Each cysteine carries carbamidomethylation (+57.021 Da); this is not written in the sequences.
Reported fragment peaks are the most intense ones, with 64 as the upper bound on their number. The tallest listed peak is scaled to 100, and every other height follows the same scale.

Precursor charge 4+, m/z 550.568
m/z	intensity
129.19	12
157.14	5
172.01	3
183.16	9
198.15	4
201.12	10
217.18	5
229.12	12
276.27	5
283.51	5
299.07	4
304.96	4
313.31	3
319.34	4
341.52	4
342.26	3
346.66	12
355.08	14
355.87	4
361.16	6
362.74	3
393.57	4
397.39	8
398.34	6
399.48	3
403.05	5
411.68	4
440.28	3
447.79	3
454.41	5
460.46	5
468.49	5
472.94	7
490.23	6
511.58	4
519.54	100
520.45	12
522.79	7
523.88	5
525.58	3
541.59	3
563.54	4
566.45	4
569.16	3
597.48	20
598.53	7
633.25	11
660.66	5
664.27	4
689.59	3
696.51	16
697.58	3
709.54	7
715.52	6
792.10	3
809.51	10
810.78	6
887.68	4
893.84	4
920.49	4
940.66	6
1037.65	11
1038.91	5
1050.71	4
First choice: LPSKPLADIAGVPMIVHVWR, probability 0.98
Chemical formula: C103H167N27O24S; Calculated monoisotopic mass: 2198.2398 Da; Share of listed intensity explained: 42%; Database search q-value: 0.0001; Protein: 3-deoxy-manno-octulosonate cytidylyltransferase (kdsB, A9VZK8); Residues: 17-36; Measured neutral mass: 2198.243 Da; Residues the ladder does not order: L1-K4, P5-I9, A10-V12, V16-H17, W19-R20
Marked peaks:
- 183.16: a2
- 361.16: y2
- 460.46: y3
- 519.54: y8 2+
- 597.48: y4 or y10 2+
- 633.25: y11 2+
- 696.51: y5
- 697.58: y5 isotope
- 809.51: y6
- 887.68: y16 2+
- 940.66: y7
- 1037.65: y8

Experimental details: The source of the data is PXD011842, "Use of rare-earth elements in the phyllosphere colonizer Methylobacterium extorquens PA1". Organism of origin: Methylorubrum extorquens PA1. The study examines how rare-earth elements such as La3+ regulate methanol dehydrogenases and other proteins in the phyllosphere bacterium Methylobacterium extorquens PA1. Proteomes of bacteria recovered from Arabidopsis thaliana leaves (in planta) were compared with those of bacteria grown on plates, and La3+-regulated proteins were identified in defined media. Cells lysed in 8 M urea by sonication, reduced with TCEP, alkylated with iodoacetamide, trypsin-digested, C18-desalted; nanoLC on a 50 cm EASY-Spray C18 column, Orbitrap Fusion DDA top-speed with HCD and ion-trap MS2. Digestion of the proteins employed trypsin. The instrument in this experiment was Orbitrap Fusion; ions were fragmented by HCD. Fragment masses are of low resolution, good to about 0.5 m/z.